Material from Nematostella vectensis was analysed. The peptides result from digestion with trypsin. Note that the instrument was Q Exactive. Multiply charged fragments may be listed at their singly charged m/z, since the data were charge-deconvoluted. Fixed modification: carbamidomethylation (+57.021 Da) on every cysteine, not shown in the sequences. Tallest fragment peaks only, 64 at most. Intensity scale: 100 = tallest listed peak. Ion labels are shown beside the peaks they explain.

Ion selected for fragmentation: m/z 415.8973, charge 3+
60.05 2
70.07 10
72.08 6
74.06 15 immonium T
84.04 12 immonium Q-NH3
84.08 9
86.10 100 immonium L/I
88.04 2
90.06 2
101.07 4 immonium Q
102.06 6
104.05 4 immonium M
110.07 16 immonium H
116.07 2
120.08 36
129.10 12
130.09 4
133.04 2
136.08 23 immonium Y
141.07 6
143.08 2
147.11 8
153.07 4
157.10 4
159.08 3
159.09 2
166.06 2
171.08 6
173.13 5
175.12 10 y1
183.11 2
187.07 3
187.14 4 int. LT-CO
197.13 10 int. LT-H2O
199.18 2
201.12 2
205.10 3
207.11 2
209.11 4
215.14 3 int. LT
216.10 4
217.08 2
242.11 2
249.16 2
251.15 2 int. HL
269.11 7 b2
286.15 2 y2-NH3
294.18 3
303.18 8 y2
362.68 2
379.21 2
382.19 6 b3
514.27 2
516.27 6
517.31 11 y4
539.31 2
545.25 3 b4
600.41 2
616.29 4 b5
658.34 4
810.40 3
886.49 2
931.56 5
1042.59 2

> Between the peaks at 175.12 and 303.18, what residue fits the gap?
Gap: 128.06 | Match: glutamine (Q) | Residue mass: 128.06

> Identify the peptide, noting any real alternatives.
MHLYALTLQR (high, 99%)

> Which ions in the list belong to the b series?
b2, b3, b4 and b5.

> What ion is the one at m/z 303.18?
That's y2 at m/z 303.18, in other words the last 2 residues (QR), charge 1+.

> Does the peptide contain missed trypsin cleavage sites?
Zero missed sites.

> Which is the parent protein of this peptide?
Splicing factor 3B subunit 3 (NEMVEDRAFT_v1g238290, A7RHF3), residues 1 to 10.